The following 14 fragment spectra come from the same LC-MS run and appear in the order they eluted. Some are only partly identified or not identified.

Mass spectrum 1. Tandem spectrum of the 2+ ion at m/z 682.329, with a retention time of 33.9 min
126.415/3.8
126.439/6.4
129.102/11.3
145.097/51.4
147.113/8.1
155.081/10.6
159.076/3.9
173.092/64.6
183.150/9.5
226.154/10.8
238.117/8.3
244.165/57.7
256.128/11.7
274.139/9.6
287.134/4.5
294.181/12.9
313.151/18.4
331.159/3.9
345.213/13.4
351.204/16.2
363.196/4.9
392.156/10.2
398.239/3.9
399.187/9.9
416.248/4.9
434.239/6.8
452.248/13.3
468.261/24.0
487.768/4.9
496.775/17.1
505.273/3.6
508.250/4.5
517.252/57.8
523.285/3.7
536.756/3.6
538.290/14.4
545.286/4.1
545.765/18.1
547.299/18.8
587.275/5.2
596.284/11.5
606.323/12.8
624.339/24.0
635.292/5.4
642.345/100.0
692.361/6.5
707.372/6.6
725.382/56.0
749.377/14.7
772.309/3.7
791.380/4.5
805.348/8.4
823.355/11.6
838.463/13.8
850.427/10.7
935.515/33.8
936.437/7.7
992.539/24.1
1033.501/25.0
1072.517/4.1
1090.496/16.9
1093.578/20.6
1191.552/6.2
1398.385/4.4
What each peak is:
  147.113 y1
  244.165 y2
  345.213 y3
  416.248 y4
  545.286 y5
  642.345 y6
  823.355 y7
  936.437 y8
  1033.501 y9
  517.252 y9++
  545.765 y10++
  1191.552 y11
  596.284 y11++
  173.092 b2
  274.139 b3
  331.159 b4
  129.102 y1-H2O
  226.154 y2-H2O
  398.239 y4-H2O
  725.382 y7-H3PO4
  805.348 y7-H2O
  363.196 y7-H3PO4++
  838.463 y8-H3PO4
  935.515 y9-H3PO4
  468.261 y9-H3PO4++
  508.250 y9-H2O++
  992.539 y10-H3PO4
  1072.517 y10-H2O
  496.775 y10-H3PO4++
  536.756 y10-H2O++
  1093.578 y11-H3PO4
  547.299 y11-H3PO4++
  587.275 y11-H2O++
  155.081 b2-H2O
  256.128 b3-H2O
  313.151 b4-H2O
  523.285 b6-H2O
  624.339 b7-H3PO4
  850.427 b9-H3PO4
  145.097 a2
  159.076 TG internal
  392.156 PLT[Phospho] internal
  399.187 PEAT internal
Sequences that fit: {"TATGPLT[Phospho]PEATPK": "99%"}
Elemental formula: C56H95N14O23P
Share of listed intensity explained: 82%
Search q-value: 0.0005

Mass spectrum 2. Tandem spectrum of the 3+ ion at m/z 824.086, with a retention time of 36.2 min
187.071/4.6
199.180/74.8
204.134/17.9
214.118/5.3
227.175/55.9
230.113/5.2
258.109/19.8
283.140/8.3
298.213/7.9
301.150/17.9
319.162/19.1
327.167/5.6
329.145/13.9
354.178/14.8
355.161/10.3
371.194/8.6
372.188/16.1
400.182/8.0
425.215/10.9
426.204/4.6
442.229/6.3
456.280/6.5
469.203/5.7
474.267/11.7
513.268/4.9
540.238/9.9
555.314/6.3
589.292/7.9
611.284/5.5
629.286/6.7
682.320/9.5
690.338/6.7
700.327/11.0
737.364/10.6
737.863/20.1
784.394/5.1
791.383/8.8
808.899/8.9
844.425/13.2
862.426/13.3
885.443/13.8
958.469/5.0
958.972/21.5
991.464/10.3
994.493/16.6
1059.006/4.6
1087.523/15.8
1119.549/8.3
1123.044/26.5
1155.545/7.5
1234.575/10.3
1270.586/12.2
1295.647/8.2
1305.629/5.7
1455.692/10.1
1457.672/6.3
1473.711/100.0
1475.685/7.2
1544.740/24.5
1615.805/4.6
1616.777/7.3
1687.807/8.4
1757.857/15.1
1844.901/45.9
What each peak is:
  204.134 y2
  319.162 y3
  589.292 y6
  690.338 y7
  791.383 y8
  862.426 y9
  991.464 y10
  1119.549 y11
  1234.575 y12
  1305.629 y13
  1473.711 y15
  737.364 y15++
  1544.740 y16
  1615.805 y17
  1757.857 y19
  1844.901 y20
  958.469 y21++
  227.175 b2
  298.213 b3
  555.314 b6
  301.150 y3-H2O
  844.425 y9-H2O
  1455.692 y15-H2O
  199.180 a2
  187.071 GE internal
  214.118 AAA internal
  230.113 AAS internal
  258.109 AGE internal
  329.145 AGEA internal
  355.161 PAAD internal
  371.194 LAGE internal
  372.188 TNGV internal
Sequences that fit: {"LLAGEAASAAAAPAADKEATTNGVN[Deamidated]GK": "50%", "LLAGEAASAAAAPAADKEATTN[Deamidated]GVNGK": "45%"}
Too few site-determining ions to place the modification firmly.

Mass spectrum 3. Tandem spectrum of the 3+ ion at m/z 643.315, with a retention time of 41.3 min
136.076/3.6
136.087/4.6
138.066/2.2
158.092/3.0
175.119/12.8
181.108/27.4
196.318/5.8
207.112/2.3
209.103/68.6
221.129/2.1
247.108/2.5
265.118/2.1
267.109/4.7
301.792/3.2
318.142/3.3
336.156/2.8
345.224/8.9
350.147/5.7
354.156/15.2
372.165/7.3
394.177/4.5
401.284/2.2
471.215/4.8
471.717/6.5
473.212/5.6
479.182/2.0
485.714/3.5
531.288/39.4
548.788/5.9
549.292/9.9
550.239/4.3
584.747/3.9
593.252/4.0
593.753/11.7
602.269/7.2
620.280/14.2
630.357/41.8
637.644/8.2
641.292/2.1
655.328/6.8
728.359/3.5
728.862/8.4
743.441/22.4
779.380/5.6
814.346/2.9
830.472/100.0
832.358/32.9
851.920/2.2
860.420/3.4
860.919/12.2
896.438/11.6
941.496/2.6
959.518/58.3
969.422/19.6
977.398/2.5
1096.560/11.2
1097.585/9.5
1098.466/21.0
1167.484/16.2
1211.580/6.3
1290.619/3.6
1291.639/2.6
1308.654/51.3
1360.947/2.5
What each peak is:
  175.119 y1
  345.224 y3
  531.288 y5
  630.357 y6
  743.441 y7
  830.472 y8
  959.518 y9
  1096.560 y10
  548.788 y10++
  1308.654 y12
  728.359 y13++
  860.420 y15++
  209.103 b2
  372.165 b3
  473.212 b4
  620.280 b5
  832.358 b7
  969.422 b8
  1098.466 b9
  593.252 b10++
  158.092 y1-NH3
  941.496 y9-H2O
  1291.639 y12-NH3
  354.156 b3-H2O
  602.269 b5-H2O
  814.346 b7-H2O
  1167.484 b10-H2O
  181.108 a2
  637.644 parent-NH3+++
  247.108 YT-H2O internal
  265.118 YT internal
  267.109 HE internal
  318.142 AYT-H2O internal
  336.156 AYT internal
  350.147 PDH internal
  136.076 imm(Y)
Sequences that fit: {"HAYTFPDHESLVGEVAR": "99%"}
Elemental formula: C86H126N24O27
Share of listed intensity explained: 81%
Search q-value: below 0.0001

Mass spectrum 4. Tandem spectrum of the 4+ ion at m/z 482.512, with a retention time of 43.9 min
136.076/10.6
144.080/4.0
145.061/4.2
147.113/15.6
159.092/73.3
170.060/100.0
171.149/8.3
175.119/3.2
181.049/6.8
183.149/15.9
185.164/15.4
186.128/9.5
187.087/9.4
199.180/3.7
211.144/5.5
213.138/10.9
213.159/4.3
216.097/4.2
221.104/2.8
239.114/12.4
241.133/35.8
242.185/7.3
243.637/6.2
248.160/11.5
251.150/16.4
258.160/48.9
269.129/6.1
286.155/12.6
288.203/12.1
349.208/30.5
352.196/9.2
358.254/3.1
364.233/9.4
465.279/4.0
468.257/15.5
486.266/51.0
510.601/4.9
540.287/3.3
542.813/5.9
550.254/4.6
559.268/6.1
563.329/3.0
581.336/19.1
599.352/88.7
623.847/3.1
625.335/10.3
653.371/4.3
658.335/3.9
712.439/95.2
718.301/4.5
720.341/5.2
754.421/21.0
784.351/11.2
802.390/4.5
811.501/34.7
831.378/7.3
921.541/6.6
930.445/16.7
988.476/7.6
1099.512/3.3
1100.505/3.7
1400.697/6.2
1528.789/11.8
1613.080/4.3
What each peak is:
  147.113 y1
  248.160 y2
  349.208 y3
  486.266 y4
  243.637 y4++
  599.352 y5
  712.439 y6
  811.501 y7
  1400.697 y13
  1528.789 y14
  286.155 b2
  988.476 b9
  468.257 y4-H2O
  581.336 y5-H2O
  921.541 y8-H2O
  625.335 b5-NH3
  1099.512 b10-NH3
  550.254 b10-NH3++
  258.160 a2
  145.061 GS internal
  185.164 VL-CO internal
  213.159 VL internal
  216.097 SQ internal
  221.104 HT-H2O internal
  239.114 HT internal
  242.185 LK internal
  251.150 LH internal
  352.196 LHT internal
  364.233 ILH internal
  465.279 ILHT internal
  159.092 imm(W)
Sequences that fit: {"WVLKDSN[Deamidated]GSQVILHTTK": "85%"}
Elemental formula: C86H139N23O27
Share of listed intensity explained: 64%
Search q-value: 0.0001

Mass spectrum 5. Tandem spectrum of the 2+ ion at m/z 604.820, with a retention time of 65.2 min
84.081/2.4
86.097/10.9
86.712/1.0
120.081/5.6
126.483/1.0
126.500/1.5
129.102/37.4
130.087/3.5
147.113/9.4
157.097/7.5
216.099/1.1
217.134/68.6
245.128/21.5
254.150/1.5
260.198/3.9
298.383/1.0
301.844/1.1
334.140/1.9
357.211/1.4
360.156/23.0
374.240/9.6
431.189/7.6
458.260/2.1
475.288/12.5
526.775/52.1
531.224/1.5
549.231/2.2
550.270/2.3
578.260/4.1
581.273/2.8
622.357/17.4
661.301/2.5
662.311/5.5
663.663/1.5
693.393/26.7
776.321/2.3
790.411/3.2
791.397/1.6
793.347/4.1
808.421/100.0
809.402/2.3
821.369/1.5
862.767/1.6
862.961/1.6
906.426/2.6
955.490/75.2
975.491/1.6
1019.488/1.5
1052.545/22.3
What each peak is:
  147.113 y1
  260.198 y2
  374.240 y3
  475.288 y4
  622.357 y5
  693.393 y6
  808.421 y7
  955.490 y8
  1052.545 y9
  526.775 y9++
  157.097 b2
  254.150 b3
  130.087 y1-NH3
  357.211 y3-NH3
  458.260 y4-NH3
  790.411 y7-H2O
  791.397 y7-NH3
  129.102 a2
  216.099 TN internal
  217.134 PF-CO internal
  245.128 PF internal
  334.140 FDA internal
  360.156 PFD internal
  578.260 PFDAF internal
  84.081 imm(K-NH3)
  86.097 imm(L/I)
  120.081 imm(F)
Sequences that fit: {"GVPFDAFTNLK": "99%"}
Elemental formula: C57H85N13O16
Share of listed intensity explained: 91%
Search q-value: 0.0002

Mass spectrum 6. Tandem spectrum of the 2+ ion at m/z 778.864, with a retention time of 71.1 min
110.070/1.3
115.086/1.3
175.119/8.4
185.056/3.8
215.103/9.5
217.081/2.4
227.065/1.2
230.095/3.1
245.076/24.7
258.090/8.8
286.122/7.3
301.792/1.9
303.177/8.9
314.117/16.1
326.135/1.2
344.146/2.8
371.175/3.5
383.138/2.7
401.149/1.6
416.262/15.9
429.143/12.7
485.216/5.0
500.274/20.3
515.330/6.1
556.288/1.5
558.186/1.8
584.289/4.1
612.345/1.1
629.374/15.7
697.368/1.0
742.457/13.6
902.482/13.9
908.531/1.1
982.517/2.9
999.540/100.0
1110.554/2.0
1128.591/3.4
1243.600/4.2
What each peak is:
  175.119 y1
  303.177 y2
  416.262 y3
  515.330 y4
  629.374 y5
  742.457 y6
  902.482 y7
  999.540 y8
  500.274 y8++
  1128.591 y9
  1243.600 y10
  314.117 b3
  429.143 b4
  558.186 b5
  612.345 y5-NH3
  982.517 y8-NH3
  286.122 a3
  401.149 a4
  215.103 VD internal
  217.081 DE-CO internal
  227.065 DE-H2O internal
  230.095 PC[Carbamidomethyl]-CO internal
  245.076 DE internal
  258.090 PC[Carbamidomethyl] internal
  326.135 VDE-H2O internal
  344.146 VDE internal
  371.175 PC[Carbamidomethyl]L internal
  485.216 PC[Carbamidomethyl]LN internal
  584.289 PC[Carbamidomethyl]LNV internal
  697.368 PC[Carbamidomethyl]LNVI internal
Sequences that fit: {"C[Pyro-carbamidomethyl]AVDEPC[Carbamidomethyl]LNVIQR": "70%"}

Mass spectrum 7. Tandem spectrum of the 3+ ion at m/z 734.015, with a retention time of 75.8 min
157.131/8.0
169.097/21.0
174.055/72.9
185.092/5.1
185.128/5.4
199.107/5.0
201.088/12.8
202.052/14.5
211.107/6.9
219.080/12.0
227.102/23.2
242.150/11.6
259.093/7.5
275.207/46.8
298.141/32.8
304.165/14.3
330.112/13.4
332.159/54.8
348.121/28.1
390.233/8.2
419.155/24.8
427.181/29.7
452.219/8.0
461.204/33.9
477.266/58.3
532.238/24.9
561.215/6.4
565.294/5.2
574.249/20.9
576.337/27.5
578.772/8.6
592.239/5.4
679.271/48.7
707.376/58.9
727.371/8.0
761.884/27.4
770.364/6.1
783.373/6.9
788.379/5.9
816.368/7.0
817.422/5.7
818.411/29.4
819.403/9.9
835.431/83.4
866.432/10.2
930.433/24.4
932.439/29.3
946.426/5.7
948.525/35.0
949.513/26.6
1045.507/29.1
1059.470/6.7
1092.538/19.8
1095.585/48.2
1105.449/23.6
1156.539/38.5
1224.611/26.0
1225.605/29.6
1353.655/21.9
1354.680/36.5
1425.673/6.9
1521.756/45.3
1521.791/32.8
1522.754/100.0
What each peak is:
  275.207 y2
  390.233 y3
  477.266 y4
  576.337 y5
  707.376 y6
  835.431 y7
  948.525 y8
  1095.585 y9
  1224.611 y10
  1353.655 y11
  1521.756 y13
  332.159 b2
  461.204 b3
  532.238 b4
  679.271 b5
  1105.449 b9
  817.422 y7-H2O
  818.411 y7-NH3
  304.165 a2
  169.097 PA internal
  201.088 EA internal
  219.080 AM[Oxidation] internal
  242.150 IQ internal
  259.093 EE internal
  298.141 PAE internal
  348.121 W[Dioxidation]E internal
  419.155 W[Dioxidation]EA internal
  427.181 PAEE internal
  574.249 PAEEF internal
  1225.605 y10 isotope
Sequences that fit: {"LW[Dioxidation]EAM[Oxidation]PAEEFIQMVSDKK": "90%"}
Elemental formula: C97H150N22O32S2
Share of listed intensity explained: 60%
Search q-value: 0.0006

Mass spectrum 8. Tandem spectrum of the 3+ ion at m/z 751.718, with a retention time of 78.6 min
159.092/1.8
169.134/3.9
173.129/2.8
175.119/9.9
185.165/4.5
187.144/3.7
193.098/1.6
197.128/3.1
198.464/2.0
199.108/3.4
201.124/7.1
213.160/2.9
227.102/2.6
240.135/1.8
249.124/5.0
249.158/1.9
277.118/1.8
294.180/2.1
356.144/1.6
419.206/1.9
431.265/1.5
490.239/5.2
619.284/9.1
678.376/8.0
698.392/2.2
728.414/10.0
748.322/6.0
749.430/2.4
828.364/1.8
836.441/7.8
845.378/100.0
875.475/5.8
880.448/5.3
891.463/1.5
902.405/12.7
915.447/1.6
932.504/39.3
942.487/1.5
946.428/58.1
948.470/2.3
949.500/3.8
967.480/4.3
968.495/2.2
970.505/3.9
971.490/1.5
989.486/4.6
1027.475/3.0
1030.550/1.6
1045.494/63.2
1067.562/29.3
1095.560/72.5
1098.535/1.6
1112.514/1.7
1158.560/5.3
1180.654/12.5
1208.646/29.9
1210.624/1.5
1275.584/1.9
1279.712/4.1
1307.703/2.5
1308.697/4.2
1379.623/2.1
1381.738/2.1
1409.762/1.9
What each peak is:
  175.119 y1
  490.239 y3
  619.284 y4
  748.322 y5
  845.378 y6
  946.428 y7
  1045.494 y8
  1158.560 y9
  419.206 b3
  728.414 b6
  875.475 b7
  932.504 b8
  1095.560 b9
  1208.646 b10
  1307.703 b11
  828.364 y6-NH3
  1027.475 y8-H2O
  1067.562 a9
  1180.654 a10
  1279.712 a11
  169.134 PV-CO internal
  173.129 VT-CO internal
  185.165 VL-CO internal
  197.128 PV internal
  199.108 TP internal
  201.124 VT internal
  213.160 VL internal
  227.102 PE internal
  356.144 PEE internal
  159.092 imm(W)
Sequences that fit: {"VM[Dioxidation]RPVLFGYIVTPEEWER": "85%"}
Elemental formula: C104H157N25O29S
Share of listed intensity explained: 83%
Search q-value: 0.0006

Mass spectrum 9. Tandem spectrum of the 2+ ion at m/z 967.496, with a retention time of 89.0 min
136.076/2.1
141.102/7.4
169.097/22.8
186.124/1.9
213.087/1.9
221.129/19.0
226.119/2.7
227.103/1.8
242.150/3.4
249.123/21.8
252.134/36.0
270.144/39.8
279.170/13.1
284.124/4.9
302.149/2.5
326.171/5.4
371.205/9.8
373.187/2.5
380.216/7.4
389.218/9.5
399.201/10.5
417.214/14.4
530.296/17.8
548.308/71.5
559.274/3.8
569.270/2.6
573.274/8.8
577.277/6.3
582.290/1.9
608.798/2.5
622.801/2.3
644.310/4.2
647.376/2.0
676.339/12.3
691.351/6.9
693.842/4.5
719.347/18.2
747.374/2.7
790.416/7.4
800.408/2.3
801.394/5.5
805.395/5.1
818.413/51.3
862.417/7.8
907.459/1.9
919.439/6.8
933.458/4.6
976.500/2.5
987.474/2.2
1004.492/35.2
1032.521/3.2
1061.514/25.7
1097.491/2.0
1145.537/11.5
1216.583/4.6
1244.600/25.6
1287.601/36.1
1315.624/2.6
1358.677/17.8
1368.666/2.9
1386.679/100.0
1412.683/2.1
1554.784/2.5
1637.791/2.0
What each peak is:
  279.170 y2
  380.216 y3
  548.308 y5
  647.376 y6
  790.416 y14++
  582.290 b6
  719.347 b7
  818.413 b8
  1004.492 b9
  1061.514 b10
  1287.601 b12
  644.310 b12++
  1386.679 b13
  693.842 b13++
  1554.784 b15
  530.296 y5-H2O
  800.408 b8-H2O
  801.394 b8-NH3
  987.474 b9-NH3
  1368.666 b13-H2O
  1637.791 b16-H2O
  691.351 a7
  976.500 a9
  1358.677 a13
  141.102 AP-CO internal
  169.097 AP internal
  213.087 PD internal
  221.129 TF-CO internal
  227.103 PE internal
  249.123 TF internal
  252.134 PAT-H2O internal
  270.144 PAT internal
  284.124 APD internal
  326.171 PEV internal
  417.214 PATF internal
  676.339 PDNLHV internal
Sequences that fit: {"AAPDNLHVWGPEVPATFL": "99%"}
Elemental formula: C91H132N22O25
Share of listed intensity explained: 81%
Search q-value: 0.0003

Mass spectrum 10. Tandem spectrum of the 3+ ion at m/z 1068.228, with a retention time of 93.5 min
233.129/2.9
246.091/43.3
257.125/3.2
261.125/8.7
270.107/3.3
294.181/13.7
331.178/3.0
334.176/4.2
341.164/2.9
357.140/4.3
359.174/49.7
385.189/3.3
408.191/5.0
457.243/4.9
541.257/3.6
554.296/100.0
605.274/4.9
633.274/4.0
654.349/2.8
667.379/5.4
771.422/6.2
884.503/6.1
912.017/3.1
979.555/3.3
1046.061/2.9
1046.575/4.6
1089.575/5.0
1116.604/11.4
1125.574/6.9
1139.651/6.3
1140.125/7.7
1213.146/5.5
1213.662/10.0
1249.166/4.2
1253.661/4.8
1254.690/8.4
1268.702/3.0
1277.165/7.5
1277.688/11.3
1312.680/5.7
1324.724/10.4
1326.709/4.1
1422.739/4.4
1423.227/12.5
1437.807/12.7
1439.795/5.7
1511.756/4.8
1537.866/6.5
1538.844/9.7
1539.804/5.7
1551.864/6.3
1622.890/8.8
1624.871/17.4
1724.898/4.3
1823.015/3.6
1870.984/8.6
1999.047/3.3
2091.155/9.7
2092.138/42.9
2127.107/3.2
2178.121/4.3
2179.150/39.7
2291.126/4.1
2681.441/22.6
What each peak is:
  294.181 y2
  457.243 y3
  554.296 y4
  667.379 y5
  979.555 y8
  1116.604 y9
  1253.661 y10
  1324.724 y11
  1437.807 y12
  2091.155 y19
  1046.061 y19++
  1089.575 y20++
  246.091 b2
  359.174 b3
  654.349 y11-NH3++
  341.164 b3-H2O
  633.274 b6-NH3
  331.178 a3
  233.129 PY-CO internal
  257.125 GAGA internal
  261.125 PY internal
  270.107 PGD internal
  334.176 IYG internal
  357.140 SPGD internal
  408.191 MIY internal
  541.257 PGDSLA internal
Sequences that fit: {"NMIYGAGAFVSPGDSLAIIAHHAQLIPYFK with an M+1 precursor": "60%", "NMIYGAGAFVSPGDSLAIIAHHAQ[Deamidated]LIPYFK": "25%"}
The 1 Da shift has two readings: isotope or deamidation.

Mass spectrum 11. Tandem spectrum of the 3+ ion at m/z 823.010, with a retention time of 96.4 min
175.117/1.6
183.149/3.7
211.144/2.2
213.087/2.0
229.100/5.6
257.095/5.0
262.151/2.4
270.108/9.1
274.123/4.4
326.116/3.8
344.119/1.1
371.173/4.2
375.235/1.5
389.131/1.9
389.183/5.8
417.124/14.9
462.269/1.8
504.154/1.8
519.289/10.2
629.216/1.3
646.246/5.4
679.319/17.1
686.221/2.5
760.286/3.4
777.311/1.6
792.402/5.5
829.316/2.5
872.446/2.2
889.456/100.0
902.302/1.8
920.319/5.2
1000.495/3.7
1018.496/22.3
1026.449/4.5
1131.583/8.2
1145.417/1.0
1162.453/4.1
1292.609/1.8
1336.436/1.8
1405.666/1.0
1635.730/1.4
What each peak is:
  175.117 y1
  262.151 y2
  375.235 y3
  462.269 y4
  519.289 y5
  679.319 y6
  792.402 y7
  889.456 y8
  1018.496 y9
  1131.583 y10
  1405.666 y12
  257.095 b2
  417.124 b3
  686.221 b6
  1336.436 b12
  1000.495 y9-H2O
  229.100 a2
  389.131 a3
  183.149 PL-CO internal
  211.144 PL internal
  213.087 PD internal
  270.108 PDG internal
  274.123 IC[Carbamidomethyl] internal
  344.119 GGDN internal
  371.173 IC[Carbamidomethyl]P internal
Sequences that fit: {"C[Pyro-carbamidomethyl]IC[Carbamidomethyl]PDGFGGDNC[Carbamidomethyl]LEPLC[Carbamidomethyl]GSLSR": "75%"}

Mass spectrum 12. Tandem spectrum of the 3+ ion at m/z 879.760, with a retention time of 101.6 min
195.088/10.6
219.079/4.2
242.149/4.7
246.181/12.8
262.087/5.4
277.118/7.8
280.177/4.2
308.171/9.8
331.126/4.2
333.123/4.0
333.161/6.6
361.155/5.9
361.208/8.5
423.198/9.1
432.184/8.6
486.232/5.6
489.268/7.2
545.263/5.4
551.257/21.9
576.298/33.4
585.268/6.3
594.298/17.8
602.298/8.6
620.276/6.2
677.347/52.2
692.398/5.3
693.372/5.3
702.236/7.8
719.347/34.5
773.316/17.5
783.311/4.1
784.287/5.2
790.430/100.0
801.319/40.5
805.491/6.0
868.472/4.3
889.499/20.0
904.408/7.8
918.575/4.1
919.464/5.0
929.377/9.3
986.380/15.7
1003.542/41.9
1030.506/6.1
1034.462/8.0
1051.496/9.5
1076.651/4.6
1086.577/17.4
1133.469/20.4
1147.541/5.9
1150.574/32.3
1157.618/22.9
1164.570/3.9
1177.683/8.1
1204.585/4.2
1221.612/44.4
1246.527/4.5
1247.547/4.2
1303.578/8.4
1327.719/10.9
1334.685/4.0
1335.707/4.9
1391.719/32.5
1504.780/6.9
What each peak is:
  246.181 y2
  361.208 y3
  489.268 y4
  576.298 y5
  677.347 y6
  790.430 y7
  889.499 y8
  1003.542 y9
  1150.574 y10
  1221.612 y11
  1391.719 y13
  195.088 b2
  308.171 b3
  423.198 b4
  551.257 b5
  801.319 b7
  929.377 b8
  1133.469 b10
  1303.578 b12
  1086.577 y10-CH4SO
  1157.618 y11-CH4SO
  1204.585 y11-NH3
  1327.719 y13-CH4SO
  783.311 b7-H2O
  784.287 b7-NH3
  280.177 a3
  219.079 AM[Oxidation] internal
  242.149 GLA internal
  262.087 M[Oxidation]N internal
  331.126 SQD internal
  333.123 AM[Oxidation]N internal
  361.155 M[Oxidation]NV internal
Sequences that fit: {"GHIDQC[Trioxidation]VQGFIGLAM[Oxidation]NVLTSQDVK": "90%"}
Elemental formula: C111H181N31O39S2
Share of listed intensity explained: 70%
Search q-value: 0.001

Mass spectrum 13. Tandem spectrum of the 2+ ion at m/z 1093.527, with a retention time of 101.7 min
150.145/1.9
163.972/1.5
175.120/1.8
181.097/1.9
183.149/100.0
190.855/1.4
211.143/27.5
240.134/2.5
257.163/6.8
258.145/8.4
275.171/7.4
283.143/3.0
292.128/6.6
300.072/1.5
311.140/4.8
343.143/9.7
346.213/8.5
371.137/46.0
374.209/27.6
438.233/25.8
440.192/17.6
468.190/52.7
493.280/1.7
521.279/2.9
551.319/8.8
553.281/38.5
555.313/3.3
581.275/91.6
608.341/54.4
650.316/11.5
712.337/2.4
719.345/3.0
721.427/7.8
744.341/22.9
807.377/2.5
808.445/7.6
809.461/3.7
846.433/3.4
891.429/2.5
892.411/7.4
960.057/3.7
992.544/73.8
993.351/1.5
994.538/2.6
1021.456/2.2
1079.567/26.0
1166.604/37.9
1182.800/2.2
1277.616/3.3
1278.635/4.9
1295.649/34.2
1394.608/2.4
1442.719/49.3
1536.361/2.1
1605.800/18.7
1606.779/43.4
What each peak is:
  275.171 y2
  438.233 y3
  551.319 y4
  608.341 y5
  721.427 y6
  808.445 y7
  992.544 y9
  1079.567 y10
  1166.604 y11
  1295.649 y12
  1442.719 y13
  1605.800 y14
  371.137 b3
  468.190 b4
  581.275 b5
  744.341 b6
  257.163 y2-H2O
  258.145 y2-NH3
  1278.635 y12-NH3
  343.143 a3
  553.281 a5
  183.149 LP-CO internal
  211.143 LP internal
  283.143 YF-CO internal
  292.128 YQ internal
  311.140 YF internal
  374.209 PIY internal
  521.279 PIYF internal
  555.313 PSSIGL internal
  650.316 PIYFE internal
Sequences that fit: {"C[Carbamidomethyl]N[Ammonia-loss]LPIYFESSPSSIGLYQK": "75%"}

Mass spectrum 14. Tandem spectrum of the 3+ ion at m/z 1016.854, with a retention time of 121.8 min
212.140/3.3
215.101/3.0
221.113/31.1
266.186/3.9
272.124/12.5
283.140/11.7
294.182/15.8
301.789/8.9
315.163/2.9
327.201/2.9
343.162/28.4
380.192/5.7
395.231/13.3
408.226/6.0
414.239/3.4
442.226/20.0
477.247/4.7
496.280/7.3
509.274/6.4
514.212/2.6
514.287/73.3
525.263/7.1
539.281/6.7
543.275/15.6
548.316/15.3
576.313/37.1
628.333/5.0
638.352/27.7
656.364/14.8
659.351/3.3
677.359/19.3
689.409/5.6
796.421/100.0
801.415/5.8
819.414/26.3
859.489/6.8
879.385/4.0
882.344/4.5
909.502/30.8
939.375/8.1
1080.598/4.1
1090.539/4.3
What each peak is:
  221.113 y2
  514.287 y5
  628.333 y7
  796.421 y9
  909.502 y10
  215.101 b2
  272.124 b3
  343.162 b4
  442.226 b5
  543.275 b6
  656.364 b7
  819.414 b8
  496.280 y5-H2O
  525.263 b6-H2O
  638.352 b7-H2O
  801.415 b8-H2O
  1090.539 b11-H2O
  283.140 PAGG internal
  294.182 PPV internal
  327.201 VGAV internal
  380.192 PAGGP internal
  395.231 PPVT internal
  477.247 PAGGPP internal
Sequences that fit: {"DVGAVTLYSTTGEDQYGLVGILPAGGPPVTT": "90%"}
Elemental formula: C136H214N32O47
Share of listed intensity explained: 75%
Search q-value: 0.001

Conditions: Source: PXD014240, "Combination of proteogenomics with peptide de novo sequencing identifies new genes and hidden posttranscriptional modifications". The sample was taken from Sordaria macrospora. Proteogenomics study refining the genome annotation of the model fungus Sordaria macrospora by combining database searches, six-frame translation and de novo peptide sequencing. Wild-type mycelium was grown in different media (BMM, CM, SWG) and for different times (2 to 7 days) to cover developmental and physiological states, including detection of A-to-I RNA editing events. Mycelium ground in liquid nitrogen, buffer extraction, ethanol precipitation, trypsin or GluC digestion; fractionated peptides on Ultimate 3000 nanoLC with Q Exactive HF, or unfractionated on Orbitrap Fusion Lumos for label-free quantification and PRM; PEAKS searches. Sample conditions: strain: R19027 (wild type); genotype: wild type; genome: PRJNA391581; material: mycelium; time: 7 days; medium: BMM liquid medium; method: trypsin digestion, pH 8. Protease: trypsin.